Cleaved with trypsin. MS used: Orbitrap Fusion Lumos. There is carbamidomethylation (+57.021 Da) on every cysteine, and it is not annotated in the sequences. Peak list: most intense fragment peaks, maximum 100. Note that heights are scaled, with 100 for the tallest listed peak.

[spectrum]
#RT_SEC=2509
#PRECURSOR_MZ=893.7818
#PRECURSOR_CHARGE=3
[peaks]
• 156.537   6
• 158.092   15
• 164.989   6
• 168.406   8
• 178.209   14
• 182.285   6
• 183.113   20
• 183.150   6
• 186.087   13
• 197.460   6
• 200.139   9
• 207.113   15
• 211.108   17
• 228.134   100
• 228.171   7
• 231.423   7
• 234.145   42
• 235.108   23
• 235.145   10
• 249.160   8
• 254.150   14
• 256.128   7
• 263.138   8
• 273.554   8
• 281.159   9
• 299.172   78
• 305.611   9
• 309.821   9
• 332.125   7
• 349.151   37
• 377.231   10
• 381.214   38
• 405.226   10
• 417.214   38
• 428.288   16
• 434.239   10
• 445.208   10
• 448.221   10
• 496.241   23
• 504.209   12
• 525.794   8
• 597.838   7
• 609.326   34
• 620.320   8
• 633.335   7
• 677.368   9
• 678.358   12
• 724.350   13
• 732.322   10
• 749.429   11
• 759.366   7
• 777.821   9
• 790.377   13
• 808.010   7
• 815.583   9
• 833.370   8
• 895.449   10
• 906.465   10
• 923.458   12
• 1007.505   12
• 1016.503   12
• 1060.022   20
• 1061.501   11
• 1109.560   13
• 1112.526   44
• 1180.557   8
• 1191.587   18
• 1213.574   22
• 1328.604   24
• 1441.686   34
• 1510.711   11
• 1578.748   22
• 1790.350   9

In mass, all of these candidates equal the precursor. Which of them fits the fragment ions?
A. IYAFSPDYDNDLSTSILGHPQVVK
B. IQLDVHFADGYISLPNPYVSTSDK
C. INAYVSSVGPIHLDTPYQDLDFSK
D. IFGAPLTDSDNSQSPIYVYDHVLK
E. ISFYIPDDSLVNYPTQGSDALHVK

(C)

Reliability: 99%
Fragment matches: NA-CO internal 158.09, NA internal 186.09, a2 200.14, AY-CO internal 207.11, b2-NH3 211.11, b2 228.13, y2 234.15, AY internal 235.11, YV-CO internal 235.15, VGP internal 254.15, YV internal 263.14, b3-H2O 281.16, b3 299.17, NAY internal 349.15, y3 381.21, GPIH internal 405.23, b4-NH3 445.21, NAYV internal 448.22, y4 496.24, PYQD internal 504.21, y5 609.33, y6 724.35, PYQDLD internal 732.32, y16++ 923.46, y18-H2O++ 1007.51, y18++ 1016.50, y19++ 1060.02, y20++ 1109.56, y9 1112.53, y10 1213.57, y11 1328.60, y12 1441.69, y13 1578.75